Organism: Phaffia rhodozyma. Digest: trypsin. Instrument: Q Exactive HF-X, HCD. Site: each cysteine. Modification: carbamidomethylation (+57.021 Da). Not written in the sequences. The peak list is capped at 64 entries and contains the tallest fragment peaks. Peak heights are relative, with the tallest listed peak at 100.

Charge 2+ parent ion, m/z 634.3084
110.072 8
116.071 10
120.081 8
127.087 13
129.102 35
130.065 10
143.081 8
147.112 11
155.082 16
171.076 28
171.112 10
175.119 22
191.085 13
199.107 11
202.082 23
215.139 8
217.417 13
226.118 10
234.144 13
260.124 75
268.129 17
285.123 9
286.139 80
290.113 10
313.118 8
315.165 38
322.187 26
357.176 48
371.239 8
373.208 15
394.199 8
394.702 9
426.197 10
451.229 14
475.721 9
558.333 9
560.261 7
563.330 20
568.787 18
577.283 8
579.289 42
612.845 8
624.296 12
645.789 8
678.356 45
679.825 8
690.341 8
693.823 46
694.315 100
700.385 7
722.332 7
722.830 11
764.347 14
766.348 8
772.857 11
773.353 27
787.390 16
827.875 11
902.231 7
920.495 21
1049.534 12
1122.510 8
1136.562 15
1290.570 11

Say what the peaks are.
y1 at 175.119 | y2 at 322.187 | y3 at 451.229 | y4 at 579.289 | y5 at 678.356 | y6 at 920.495 | y7 at 1049.534 | y8 at 1136.562 | y8^2 at 568.787 | a2 at 191.085 | internal VQE at 357.176 | imm F at 120.081

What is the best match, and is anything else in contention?
MSEK(+114.04)VQEFR
Probability correct: 99%

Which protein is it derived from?
DNA helicase (A0A0F7SLT8), residues 260 to 268.

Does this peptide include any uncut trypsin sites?
None present.

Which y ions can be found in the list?
y1, y2, y3, y4, y5, y6, y7 and y8.

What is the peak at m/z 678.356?
The ion observed at m/z 678.356 is y5. It represents the last 5 residues (VQEFR), charge 1+.